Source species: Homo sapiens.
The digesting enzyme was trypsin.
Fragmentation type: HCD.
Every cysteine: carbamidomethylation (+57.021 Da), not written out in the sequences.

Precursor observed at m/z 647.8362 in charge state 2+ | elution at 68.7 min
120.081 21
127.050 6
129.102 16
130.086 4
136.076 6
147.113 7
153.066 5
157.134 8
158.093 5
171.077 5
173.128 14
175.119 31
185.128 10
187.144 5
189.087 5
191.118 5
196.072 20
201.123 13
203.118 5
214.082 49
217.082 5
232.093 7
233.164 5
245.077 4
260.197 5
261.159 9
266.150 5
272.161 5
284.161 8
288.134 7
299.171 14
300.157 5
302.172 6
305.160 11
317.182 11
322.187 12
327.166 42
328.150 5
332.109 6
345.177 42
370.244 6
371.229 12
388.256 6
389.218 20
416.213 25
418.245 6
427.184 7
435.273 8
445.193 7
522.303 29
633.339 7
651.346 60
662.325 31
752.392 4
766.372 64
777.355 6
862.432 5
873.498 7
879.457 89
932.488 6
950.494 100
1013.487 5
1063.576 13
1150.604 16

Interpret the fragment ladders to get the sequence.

Taking the precursor at m/z 647.8362 with its charge of 2+, we get a neutral mass of 1293.658 Da.

y ladder (C-terminus first), start = water + proton (19.018):
y1 175.119: +156.101 = R
y2 322.187: +147.068 = F
y3 435.273: +113.086 = L/I
y4 522.303: +87.030 = S
y5 651.346: +129.043 = E
y6 766.372: +115.026 = D
y7 879.457: +113.085 = L/I
y8 950.494: +71.037 = A
y9 1063.576: +113.082 = L/I
y10 1150.604: +87.028 = S
From the last y ion to the whole peptide (MH+): 144.06 = possibly G + S (order not shown)

Starting from a proton (1.007), the b series reads from the N-terminus:
b2 232.093: +231.086 = possibly A + C(+57.02) (order not shown)
b3 345.177: +113.084 = L/I
b4 416.213: +71.036 = A

Reading, N- to C-terminus: [144.06]SLALDESLFR (unresolved stretches are given as masses). Read L as L or I.

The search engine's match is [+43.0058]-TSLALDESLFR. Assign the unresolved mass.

144.06 Da is [+43.0058]-T, whose residues add up to 144.053.
Its calculated mass is 1293.656 Da, and the precursor gives 1293.658.

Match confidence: 99%
Assigned peaks: 120.081 -> imm. F; 157.134 -> int(LA-CO); 158.093 -> y1-NH3; 173.128 -> int(SL-CO); 175.119 -> y1; 185.128 -> int(LA); 189.087 -> int(ES-CO); 201.123 -> int(SL); 214.082 -> b2-H2O; 217.082 -> int(ES); 232.093 -> b2; 233.164 -> int(LF-CO); 245.077 -> int(DE); 261.159 -> int(LF); 272.161 -> int(SLA); 300.157 -> int(ALD); 305.160 -> y2-NH3; 317.182 -> a3; 322.187 -> y2; 327.166 -> b3-H2O; 332.109 -> int(DES); 345.177 -> b3; 416.213 -> b4; 418.245 -> y3-NH3; 435.273 -> y3; 445.193 -> int(LDES); 522.303 -> y4; 633.339 -> y5-H2O; 651.346 -> y5; 766.372 -> y6; 862.432 -> y7-NH3; 879.457 -> y7; 932.488 -> y8-H2O; 950.494 -> y8; 1063.576 -> y9; 1150.604 -> y10